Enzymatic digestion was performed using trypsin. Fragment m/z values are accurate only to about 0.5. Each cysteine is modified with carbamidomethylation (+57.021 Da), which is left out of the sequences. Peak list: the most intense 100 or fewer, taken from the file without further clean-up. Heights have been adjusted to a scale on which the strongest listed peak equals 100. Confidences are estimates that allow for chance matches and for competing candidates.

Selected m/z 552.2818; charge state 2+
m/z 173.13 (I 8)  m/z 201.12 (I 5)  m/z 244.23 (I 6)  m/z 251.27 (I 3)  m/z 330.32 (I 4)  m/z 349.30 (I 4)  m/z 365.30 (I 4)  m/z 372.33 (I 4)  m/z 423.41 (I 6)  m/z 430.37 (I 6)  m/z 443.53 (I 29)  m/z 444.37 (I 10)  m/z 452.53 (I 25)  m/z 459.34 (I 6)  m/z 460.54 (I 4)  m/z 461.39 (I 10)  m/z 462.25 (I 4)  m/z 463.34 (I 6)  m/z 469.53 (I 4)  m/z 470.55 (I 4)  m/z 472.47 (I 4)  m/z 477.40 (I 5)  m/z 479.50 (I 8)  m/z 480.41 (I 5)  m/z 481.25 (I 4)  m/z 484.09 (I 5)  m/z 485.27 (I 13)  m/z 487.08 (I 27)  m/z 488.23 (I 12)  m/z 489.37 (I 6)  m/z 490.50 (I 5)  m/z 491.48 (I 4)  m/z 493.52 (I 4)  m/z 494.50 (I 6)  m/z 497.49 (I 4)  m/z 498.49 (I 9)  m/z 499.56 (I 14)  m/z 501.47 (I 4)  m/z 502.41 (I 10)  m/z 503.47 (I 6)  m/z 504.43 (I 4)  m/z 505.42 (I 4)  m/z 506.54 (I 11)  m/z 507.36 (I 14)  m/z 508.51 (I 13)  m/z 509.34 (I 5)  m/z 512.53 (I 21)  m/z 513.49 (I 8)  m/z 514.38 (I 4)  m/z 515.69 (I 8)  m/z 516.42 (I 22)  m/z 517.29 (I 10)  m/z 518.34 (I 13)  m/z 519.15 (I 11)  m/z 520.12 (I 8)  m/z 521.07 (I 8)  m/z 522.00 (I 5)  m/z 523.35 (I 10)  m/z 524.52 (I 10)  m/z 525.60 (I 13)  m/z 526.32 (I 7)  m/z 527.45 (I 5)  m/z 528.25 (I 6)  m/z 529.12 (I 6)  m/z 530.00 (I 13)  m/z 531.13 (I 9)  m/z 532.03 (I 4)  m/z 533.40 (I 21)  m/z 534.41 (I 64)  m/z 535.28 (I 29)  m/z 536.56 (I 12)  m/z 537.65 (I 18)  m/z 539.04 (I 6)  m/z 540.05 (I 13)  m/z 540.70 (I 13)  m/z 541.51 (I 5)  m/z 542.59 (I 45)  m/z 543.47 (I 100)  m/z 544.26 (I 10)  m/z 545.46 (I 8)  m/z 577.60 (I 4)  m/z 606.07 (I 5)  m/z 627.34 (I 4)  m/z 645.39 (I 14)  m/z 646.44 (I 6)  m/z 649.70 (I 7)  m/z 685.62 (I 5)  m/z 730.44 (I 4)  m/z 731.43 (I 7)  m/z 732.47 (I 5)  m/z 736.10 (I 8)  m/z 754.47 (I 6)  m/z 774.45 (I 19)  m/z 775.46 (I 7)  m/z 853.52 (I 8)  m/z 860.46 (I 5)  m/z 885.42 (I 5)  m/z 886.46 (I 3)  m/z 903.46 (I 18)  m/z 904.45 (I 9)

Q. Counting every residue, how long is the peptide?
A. The peptide has 10 residues.

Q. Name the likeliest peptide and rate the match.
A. SLEEEGSKPK
Assignment confidence: very strong, 99%

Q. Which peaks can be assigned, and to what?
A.
  244.23 y2+ +PK
  372.33 y3+ +K
  516.42 y5+ +GS
  645.39 y6+ +E
  774.45 y7+ +E
  903.46 y8+ +E
  201.12 b2+ +SL
  330.32 b3+ +E
  860.46 b8+
  173.13 a2+
  543.47 parent-H2O++
  517.29 y5+ M+1
  646.44 y6+ M+1
  775.46 y7+ M+1
  904.45 y8+ M+1

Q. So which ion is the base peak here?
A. The signal at m/z 543.47 corresponds to parent-H2O++, namely the whole peptide after loss of water.

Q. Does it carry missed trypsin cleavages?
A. No missed sites.